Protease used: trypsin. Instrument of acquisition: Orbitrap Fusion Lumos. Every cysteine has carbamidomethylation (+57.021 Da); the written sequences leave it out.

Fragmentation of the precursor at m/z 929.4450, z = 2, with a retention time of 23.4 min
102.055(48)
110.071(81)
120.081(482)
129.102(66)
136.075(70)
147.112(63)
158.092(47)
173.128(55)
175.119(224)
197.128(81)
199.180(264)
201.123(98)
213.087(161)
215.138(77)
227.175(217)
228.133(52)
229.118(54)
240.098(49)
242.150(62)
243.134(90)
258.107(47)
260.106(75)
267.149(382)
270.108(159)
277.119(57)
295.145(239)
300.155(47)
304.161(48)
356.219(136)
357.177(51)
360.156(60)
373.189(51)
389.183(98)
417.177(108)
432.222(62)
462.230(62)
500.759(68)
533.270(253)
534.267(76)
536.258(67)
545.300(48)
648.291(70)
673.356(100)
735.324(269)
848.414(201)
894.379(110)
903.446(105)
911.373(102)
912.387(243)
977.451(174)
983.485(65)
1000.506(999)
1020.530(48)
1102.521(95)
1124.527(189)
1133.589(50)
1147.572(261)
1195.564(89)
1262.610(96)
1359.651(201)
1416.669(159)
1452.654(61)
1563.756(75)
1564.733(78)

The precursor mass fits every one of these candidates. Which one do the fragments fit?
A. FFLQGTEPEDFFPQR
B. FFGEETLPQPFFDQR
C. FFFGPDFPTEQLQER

It is C, FFFGPDFPTEQLQER.

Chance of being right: 0.99
Peak labels: Imm-E at 102.06, Imm-F at 120.08, y1-NH3 at 158.09, y1 at 175.12, int PD at 213.09, int EQ-H2O at 240.10, int QL at 242.15, int EQ at 258.11, a2 at 267.15, int GPD at 270.11, b2 at 295.15, y2 at 304.16, int PDF at 360.16, int FGPD at 417.18, y3 at 432.22, y8^2 at 500.76, y4 at 545.30, y5 at 673.36, y7 at 903.45, y8-NH3 at 983.49, y8 at 1000.51, y9 at 1147.57, y10 at 1262.61, y11 at 1359.65, y12 at 1416.67, y13 at 1563.76